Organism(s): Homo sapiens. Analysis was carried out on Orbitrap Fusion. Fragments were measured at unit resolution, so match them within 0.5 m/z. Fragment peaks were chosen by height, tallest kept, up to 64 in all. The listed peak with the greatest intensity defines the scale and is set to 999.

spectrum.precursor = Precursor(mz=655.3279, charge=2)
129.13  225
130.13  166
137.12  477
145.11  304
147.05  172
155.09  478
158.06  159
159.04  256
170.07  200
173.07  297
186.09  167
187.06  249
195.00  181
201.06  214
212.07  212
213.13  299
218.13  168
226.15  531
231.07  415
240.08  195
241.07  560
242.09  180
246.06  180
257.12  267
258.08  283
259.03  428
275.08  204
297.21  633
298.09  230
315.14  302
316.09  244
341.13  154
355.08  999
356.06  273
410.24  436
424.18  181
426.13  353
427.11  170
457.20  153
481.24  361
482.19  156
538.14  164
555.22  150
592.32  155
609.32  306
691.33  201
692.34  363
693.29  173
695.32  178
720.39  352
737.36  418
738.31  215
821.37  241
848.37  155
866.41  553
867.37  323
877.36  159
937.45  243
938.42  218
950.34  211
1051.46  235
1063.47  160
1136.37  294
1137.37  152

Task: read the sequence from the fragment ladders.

Since the precursor at m/z 655.3279 has charge 2+, its neutral mass is 1308.641 Da.

Reading from the C-terminal end, the y series starts at water plus a proton (19.018):
y? 155.09: +136.07 = an unread stretch
y? 226.15: +71.06 = A
y? 297.21: +71.06 = A
y? 410.24: +113.03 = L/I
y? 481.24: +71.00 = A
y? 609.32: +128.08 = K/Q
y? 737.36: +128.04 = K/Q
y? 866.41: +129.05 = E
y? 937.45: +71.04 = A
y? 1051.46: +114.01 = N
MH+ - last y ion: 258.19 = perhaps E + E

That gives {258.19}NAE(K/Q)(K/Q)ALAA{136.07}; these steps do not settle the rest. Mass does not tell L from I, so L stands for either.

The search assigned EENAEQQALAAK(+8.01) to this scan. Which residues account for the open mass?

Gap 258.19 -> EE (258.085)
Gap 136.07 -> K(+8.01) (136.109)
Its calculated mass is 1308.640 Da, and the precursor gives 1308.641.

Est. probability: 0.99
Fragment assignments: 155.09 y1, 226.15 y2, 297.21 y3, 410.24 y4, 481.24 y5, 609.32 y6, 737.36 y7, 866.41 y8, 937.45 y9, 1051.46 y10, 259.03 b2, 137.12 y1-H2O, 592.32 y6-NH3, 848.37 y8-H2O, 241.07 b2-H2O, 355.08 b3-H2O, 426.13 b4-H2O, 555.22 b5-H2O, 231.07 a2, 482.19 y5 iso1, 738.31 y7 iso1, 867.37 y8 iso1